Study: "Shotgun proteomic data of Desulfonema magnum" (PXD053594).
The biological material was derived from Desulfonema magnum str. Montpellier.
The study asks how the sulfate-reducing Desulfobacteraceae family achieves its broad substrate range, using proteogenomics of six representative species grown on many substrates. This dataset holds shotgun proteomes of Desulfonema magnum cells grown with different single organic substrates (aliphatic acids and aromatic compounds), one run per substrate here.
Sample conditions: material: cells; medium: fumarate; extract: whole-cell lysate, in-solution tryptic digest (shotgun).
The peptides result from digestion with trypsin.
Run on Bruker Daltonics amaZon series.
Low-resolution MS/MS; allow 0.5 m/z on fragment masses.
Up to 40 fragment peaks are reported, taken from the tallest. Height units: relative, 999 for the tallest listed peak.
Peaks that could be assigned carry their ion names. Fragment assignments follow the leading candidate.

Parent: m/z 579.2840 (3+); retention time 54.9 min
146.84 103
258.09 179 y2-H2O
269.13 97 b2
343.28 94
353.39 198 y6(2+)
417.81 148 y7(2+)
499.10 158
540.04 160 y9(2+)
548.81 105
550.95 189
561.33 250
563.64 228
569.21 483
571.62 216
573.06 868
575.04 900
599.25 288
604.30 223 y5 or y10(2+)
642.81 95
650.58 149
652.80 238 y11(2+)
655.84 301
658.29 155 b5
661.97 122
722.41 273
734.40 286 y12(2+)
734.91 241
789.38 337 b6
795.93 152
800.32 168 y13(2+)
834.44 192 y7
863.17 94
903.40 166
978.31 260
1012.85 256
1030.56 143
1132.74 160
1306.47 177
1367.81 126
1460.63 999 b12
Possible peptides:
1. HMYPEMIETAKEEK, 0.99
Modified residues: none; Chemical formula: C75H118N18O25S2; Precursor mass error: +19.8 ppm; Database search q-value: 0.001; Taxon: Desulfonema magnum; Order taken from the database: P4-E5, T9-E12, E13-K14